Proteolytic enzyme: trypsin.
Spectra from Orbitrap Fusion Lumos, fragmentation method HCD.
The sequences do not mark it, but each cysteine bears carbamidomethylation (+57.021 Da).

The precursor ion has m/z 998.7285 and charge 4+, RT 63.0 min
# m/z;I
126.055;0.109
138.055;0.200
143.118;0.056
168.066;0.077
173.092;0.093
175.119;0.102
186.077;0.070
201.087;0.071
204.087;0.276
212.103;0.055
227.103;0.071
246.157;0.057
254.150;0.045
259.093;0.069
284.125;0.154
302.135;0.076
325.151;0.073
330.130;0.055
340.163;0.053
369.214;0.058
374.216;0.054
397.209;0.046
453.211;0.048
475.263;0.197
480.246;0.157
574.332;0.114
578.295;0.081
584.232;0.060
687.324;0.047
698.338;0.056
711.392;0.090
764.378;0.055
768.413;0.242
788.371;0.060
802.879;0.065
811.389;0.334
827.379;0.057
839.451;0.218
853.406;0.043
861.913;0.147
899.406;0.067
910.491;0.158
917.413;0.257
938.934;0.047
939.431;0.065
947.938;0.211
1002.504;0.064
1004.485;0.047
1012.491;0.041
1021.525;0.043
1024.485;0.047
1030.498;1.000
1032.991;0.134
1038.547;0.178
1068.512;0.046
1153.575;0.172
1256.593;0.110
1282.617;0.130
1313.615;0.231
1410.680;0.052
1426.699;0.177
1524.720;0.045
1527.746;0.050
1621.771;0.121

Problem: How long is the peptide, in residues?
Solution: 39 residues long.

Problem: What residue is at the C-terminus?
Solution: R, that is, arginine.

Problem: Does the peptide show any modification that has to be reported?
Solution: Yes, the following: cyclisation to pyroglutamate on the N-terminus.

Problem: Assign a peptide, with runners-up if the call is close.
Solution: [Gln->pyro-Glu]-QAAAQPHTEIPEGITAEEAGIGDTPNQEDQAAGHVTQAR
Match confidence: very strong, 99%
Alternatives: none found

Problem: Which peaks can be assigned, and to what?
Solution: 1030.498 is b10+; 811.389 is y15++; 917.413 is b9+; 768.413 is y7+; 1313.615 is b13+; 839.451 is y8+; 947.938 is y18++; 475.263 is y4+; 1038.547 is y10+; 1426.699 is b14+; 1153.575 is y11+; 910.491 is y9+; 284.125 is internal PEG; 861.913 is y16++; 1032.991 is y20++; 1282.617 is y12+; 1621.771 is y15+; 574.332 is y5+; 1256.593 is b12+; 175.119 is y1+; 173.092 is internal TA; 711.392 is y6+; 578.295 is internal PHTEI; 302.135 is internal TAE; 325.151 is b4+; 227.103 is internal PE; 201.087 is internal AE; 259.093 is internal EE; 899.406 is b9-H2O+; 802.879 is y15-NH3++; 939.431 is y18-NH3++; 1002.504 is a10+; 584.232 is internal PNQED; 788.371 is b8+; 246.157 is y2+; 330.130 is internal AEE; 764.378 is b15++; 212.103 is internal PN; 374.216 is y3+; 340.163 is internal PNQ; 1410.680 is y13+; 1527.746 is b15+; 453.211 is b5+; 1024.485 is y20-NH3++; 938.934 is y18-H2O++; 687.324 is b7+; 1004.485 is y19++; 397.209 is internal IPEG; 1068.512 is y21++; 1524.720 is y14+; 1021.525 is y10-NH3+; 853.406 is y16-NH3++; 1012.491 is b10-H2O+

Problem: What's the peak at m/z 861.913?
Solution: At m/z 861.913: y16++, corresponding to the last 16 residues (TPNQEDQAAGHVTQAR), charge 2+.